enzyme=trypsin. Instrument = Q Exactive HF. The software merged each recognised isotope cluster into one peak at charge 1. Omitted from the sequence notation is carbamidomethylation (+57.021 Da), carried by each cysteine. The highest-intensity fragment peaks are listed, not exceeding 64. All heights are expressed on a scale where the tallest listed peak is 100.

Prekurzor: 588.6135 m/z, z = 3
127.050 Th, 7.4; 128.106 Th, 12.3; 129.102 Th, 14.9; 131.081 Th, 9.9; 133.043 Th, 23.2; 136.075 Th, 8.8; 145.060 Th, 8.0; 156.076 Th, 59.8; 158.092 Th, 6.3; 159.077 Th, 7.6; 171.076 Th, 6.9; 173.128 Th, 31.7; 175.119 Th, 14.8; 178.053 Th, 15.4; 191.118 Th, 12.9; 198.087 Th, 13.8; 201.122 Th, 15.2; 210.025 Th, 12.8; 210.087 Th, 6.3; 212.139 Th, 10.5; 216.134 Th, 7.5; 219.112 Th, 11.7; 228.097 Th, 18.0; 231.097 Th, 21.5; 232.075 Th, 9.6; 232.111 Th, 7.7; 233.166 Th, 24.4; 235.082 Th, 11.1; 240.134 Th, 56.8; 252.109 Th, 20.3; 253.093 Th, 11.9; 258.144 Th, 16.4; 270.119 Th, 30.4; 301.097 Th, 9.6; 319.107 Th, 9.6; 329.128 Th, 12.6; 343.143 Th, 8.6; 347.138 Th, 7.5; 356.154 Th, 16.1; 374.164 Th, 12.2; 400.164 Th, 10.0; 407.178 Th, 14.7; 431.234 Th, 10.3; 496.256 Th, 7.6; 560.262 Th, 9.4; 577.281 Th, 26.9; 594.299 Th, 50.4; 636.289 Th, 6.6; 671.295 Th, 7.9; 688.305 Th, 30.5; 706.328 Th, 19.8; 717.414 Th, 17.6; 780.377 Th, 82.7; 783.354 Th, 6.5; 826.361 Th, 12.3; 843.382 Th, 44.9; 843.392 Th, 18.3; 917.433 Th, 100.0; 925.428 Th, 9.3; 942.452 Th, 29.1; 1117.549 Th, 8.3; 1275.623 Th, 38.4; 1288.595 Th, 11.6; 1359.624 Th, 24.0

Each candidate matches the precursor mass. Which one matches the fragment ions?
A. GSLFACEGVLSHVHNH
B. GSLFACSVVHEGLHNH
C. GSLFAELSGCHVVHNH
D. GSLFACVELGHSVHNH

B, GSLFACSVVHEGLHNH. Matched b and y ions by option: 8 for A, 12 for B, 7 for C and 8 for D.

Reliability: 99%
Peak assignments: 127.050 [b(2)-H2O]; 133.043 [Imm-C(cam)]; 145.060 [b(2)]; 156.076 [y(1)]; 240.134 [b(3)-H2O]; 252.109 [y(2)-H2O]; 253.093 [y(2)-NH3]; 258.144 [b(3)]; 270.119 [y(2)]; 301.097 [int(ACS-H2O)]; 319.107 [int(ACS)]; 329.128 [int(CSV-H2O)]; 347.138 [int(CSV)]; 407.178 [y(3)]; 560.262 [y(5)-NH3]; 577.281 [y(5)]; 636.289 [b(6)]; 688.305 [y(6)-H2O]; 706.328 [y(6)]; 826.361 [y(7)-NH3]; 843.382 [y(7)]; 925.428 [y(8)-NH3]; 942.452 [y(8)]; 1288.595 [y(11)]; 1359.624 [y(12)]